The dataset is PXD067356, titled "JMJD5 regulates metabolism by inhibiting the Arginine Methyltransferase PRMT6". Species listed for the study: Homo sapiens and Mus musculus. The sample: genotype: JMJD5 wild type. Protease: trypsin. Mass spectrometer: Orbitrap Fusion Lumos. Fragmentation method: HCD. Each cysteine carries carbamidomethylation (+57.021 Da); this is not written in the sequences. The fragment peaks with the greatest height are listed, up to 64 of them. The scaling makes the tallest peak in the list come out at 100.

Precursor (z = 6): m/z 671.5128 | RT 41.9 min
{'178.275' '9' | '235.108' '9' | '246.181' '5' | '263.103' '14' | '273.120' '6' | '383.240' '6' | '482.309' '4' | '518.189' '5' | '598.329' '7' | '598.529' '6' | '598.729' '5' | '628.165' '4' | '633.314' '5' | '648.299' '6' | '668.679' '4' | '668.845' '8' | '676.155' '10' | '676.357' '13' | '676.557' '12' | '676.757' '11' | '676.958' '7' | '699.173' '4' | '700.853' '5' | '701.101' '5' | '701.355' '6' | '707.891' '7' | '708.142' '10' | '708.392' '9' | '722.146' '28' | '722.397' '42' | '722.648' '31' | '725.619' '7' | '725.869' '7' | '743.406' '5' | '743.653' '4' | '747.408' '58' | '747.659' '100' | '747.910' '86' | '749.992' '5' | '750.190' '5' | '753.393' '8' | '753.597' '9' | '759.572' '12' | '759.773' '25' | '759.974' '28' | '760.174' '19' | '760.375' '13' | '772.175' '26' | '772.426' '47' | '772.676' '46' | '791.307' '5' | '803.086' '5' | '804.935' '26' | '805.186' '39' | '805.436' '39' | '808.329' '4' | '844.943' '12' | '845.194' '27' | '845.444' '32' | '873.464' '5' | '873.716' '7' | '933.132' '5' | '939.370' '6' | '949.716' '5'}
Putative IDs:
1. FDTGNLCMVTGGANLGRIGVITNRERHPGSFDVVHVK: 60%
2. other: 40%
Observed mass: 4023.033 Da
Interpreted peaks:
{'178.275' '9' = ? | '235.108' '9' = a2 | '246.181' '5' = y2 | '263.103' '14' = b2 | '273.120' '6' = ? | '383.240' '6' = y3 | '482.309' '4' = y4 | '518.189' '5' = b5-NH3 | '598.329' '7' = ? | '598.529' '6' = ? | '598.729' '5' = ? | '628.165' '4' = ? | '633.314' '5' = ? | '648.299' '6' = b6 | '668.679' '4' = precursor-NH3⁶⁺ | '668.845' '8' = precursor-NH3⁶⁺ 13C | '676.155' '10' = ? | '676.357' '13' = ? | '676.557' '12' = ? | '676.757' '11' = ? | '676.958' '7' = ? | '699.173' '4' = ? | '700.853' '5' = ? | '701.101' '5' = ? | '701.355' '6' = ? | '707.891' '7' = ? | '708.142' '10' = ? | '708.392' '9' = ? | '722.146' '28' = ? | '722.397' '42' = ? | '722.648' '31' = ? | '725.619' '7' = ? | '725.869' '7' = ? | '743.406' '5' = ? | '743.653' '4' = ? | '747.408' '58' = ? | '747.659' '100' = ? | '747.910' '86' = ? | '749.992' '5' = ? | '750.190' '5' = ? | '753.393' '8' = ? | '753.597' '9' = ? | '759.572' '12' = ? | '759.773' '25' = ? | '759.974' '28' = ? | '760.174' '19' = ? | '760.375' '13' = ? | '772.175' '26' = ? | '772.426' '47' = ? | '772.676' '46' = ? | '791.307' '5' = b7-NH3 | '803.086' '5' = ? | '804.935' '26' = ? | '805.186' '39' = ? | '805.436' '39' = ? | '808.329' '4' = b7 | '844.943' '12' = ? | '845.194' '27' = ? | '845.444' '32' = ? | '873.464' '5' = ? | '873.716' '7' = ? | '933.132' '5' = ? | '939.370' '6' = b8 | '949.716' '5' = ?}